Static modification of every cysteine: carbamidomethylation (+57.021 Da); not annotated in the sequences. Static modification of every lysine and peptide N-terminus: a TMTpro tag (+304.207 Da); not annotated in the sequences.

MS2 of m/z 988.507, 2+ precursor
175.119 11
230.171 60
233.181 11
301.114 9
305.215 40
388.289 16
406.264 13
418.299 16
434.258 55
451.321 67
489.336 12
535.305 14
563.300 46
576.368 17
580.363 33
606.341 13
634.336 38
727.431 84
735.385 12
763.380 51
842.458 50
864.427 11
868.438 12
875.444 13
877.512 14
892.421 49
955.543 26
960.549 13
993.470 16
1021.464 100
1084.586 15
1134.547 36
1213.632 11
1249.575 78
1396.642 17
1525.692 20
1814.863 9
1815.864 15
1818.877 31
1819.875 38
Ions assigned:
* 451.321 = y(1)
* 580.363 = y(2)
* 727.431 = y(3)
* 842.458 = y(4)
* 955.543 = y(5)
* 1084.586 = y(6)
* 1213.632 = y(7)
* 434.258 = b(1)
* 563.300 = b(2)
* 634.336 = b(3)
* 763.380 = b(4)
* 892.421 = b(5)
* 1021.464 = b(6)
* 1134.547 = b(7)
* 1249.575 = b(8)
* 1396.642 = b(9)
* 1525.692 = b(10)
* 406.264 = a(1)
* 535.305 = a(2)
* 606.341 = a(3)
* 735.385 = a(4)
* 864.427 = a(5)
* 993.470 = a(6)
* 305.215 = cleaved tag
Suggested sequence: EEAEEEIDFEK (very high)
Share of listed intensity explained: 75%
Backbone bonds with an ion: 10 of 10
Protein match: Superkiller complex protein 2 (SKIC2, Q15477)
Position in protein: 171-181
Precursor neutral mass: 1974.999 Da
Order not shown by the fragments: none

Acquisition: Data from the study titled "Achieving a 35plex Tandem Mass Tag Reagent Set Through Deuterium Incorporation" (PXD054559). Origin (species): Homo sapiens. The sample: material: cells. The peptides come from proteins digested with trypsin. The fragmentation method was HCD.